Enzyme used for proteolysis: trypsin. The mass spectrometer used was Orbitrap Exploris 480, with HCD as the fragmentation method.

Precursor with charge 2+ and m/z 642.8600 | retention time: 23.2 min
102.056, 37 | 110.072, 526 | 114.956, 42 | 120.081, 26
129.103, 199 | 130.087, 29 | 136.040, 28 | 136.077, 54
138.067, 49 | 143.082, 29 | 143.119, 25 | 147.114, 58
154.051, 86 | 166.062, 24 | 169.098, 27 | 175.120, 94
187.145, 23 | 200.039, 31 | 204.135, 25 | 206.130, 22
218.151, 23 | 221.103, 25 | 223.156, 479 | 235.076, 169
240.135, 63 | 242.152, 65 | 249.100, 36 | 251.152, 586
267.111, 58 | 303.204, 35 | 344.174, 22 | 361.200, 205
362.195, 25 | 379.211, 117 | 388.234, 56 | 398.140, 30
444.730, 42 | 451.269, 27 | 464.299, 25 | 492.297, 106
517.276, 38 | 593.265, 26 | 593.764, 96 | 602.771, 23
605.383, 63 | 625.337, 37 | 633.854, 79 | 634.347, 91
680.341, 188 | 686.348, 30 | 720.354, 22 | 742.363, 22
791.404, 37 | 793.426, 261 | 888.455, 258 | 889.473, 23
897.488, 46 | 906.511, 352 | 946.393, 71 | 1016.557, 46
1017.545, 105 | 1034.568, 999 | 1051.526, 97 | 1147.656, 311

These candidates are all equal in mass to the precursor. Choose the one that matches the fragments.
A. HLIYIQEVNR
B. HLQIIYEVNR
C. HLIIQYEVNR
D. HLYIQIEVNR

Option B. Matching the b and y ions to the spectrum gives 7 for A, 13 for B, 9 for C and 7 for D.

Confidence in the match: 0.99
Fragment matches:
m/z 175.12: y1
m/z 388.23: y3
m/z 517.28: y4
m/z 680.34: y5
m/z 793.43: y6
m/z 906.51: y7
m/z 1034.57: y8
m/z 1147.66: y9
m/z 251.15: b2
m/z 379.21: b3
m/z 492.30: b4
m/z 605.38: b5
m/z 897.49: b7
m/z 1016.56: y8-H2O
m/z 1017.55: y8-NH3
m/z 361.20: b3-H2O
m/z 223.16: a2
m/z 464.30: a4
m/z 633.85: precursor-H2O(2+)
m/z 634.35: precursor-NH3(2+)
m/z 242.15: LQ internal
m/z 102.06: immonium E
m/z 110.07: immonium H
m/z 136.08: immonium Y
Further peaks fit a co-eluting peptide: SM(ox)YPAMIEEAK (2+), giving y1 147.11, y2 218.15, b2 235.08, b3 398.14, y7 791.40, y8 888.46, y9 1051.53